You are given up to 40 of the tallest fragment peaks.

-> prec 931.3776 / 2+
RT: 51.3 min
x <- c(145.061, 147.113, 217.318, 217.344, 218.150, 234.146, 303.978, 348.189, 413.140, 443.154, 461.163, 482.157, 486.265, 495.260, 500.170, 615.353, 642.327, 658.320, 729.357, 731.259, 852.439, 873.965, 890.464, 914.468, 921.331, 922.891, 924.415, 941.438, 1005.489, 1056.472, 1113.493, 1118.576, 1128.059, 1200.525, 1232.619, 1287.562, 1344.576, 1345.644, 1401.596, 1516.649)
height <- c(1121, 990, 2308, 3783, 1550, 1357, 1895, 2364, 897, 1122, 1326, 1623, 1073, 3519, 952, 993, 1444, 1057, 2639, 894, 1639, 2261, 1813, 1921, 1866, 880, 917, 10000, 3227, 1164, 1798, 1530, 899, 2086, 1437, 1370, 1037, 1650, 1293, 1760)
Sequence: SGSGGN(deam)GGSSGDPDSFFNSK
Confidence in the match: 95%
Mods: deamidation on N6 | Calculated mass: 1860.7398 Da | Precursor error: +0.4 ppm | Intensity explained: 56% | Cleavages seen: 15 of 19 | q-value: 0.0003 | From protein: Ephrin-B1 (EFNB1, A0A3Q1MMC0) | Species: Bos taurus | Residues whose order the peaks leave open: S1-G2, S3-G5, P13-D14
Peak identities:
147.11 y1
234.15 y2
348.19 y3
495.26 y4
642.33 y5
729.36 y6
941.44 y8
1056.47 y9
1113.49 y10
1200.53 y11
1287.56 y12
1344.58 y13
1401.60 y14
1516.65 y15
145.06 b2
461.16 b6
921.33 b12
924.42 y8-NH3
443.15 b6-H2O
500.17 b7-H2O
731.26 b10-H2O

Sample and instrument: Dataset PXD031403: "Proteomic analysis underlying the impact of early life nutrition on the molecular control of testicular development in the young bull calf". The material is from Bos taurus. Sample conditions: material: testes parenchyma. The peptides result from digestion with trypsin. Fragmentation by HCD; spectra measured on Q Exactive.